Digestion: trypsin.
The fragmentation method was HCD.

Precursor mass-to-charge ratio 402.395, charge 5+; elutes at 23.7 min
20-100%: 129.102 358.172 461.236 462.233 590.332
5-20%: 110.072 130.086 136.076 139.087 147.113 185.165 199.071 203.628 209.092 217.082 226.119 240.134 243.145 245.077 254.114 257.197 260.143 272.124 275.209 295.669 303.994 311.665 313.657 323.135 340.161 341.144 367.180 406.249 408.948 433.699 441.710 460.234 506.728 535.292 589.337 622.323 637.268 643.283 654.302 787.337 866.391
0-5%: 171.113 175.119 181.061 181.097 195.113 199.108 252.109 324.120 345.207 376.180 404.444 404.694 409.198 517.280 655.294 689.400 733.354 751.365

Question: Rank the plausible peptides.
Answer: NKDEKYNHIDESEMKK - 0.99

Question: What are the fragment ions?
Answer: {"110.072": "immonium H", "129.102": "y1-H2O", "130.086": "y1-NH3", "136.076": "immonium Y", "147.113": "y1", "195.113": "y3-NH3^2", "203.628": "y3^2", "226.119": "b2-NH3", "243.145": "b2", "257.197": "y2-H2O", "275.209": "y2", "311.665": "y5^2", "340.161": "b3-H2O", "341.144": "b3-NH3", "358.172": "b3", "367.180": "y6-H2O^2", "406.249": "y3", "433.699": "y7^2", "506.728": "b8-NH3^2", "517.280": "y4-H2O", "535.292": "y4", "622.323": "y5", "733.354": "y6-H2O", "751.365": "y6", "866.391": "y7"}

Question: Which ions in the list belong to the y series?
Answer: y1, y2, y3, y4, y5, y6 and y7.

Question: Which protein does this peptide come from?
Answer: Heat shock protein 105 kDa (HSPH1, Q92598), residues 735 to 750.

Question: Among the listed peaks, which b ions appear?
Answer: b2 and b3.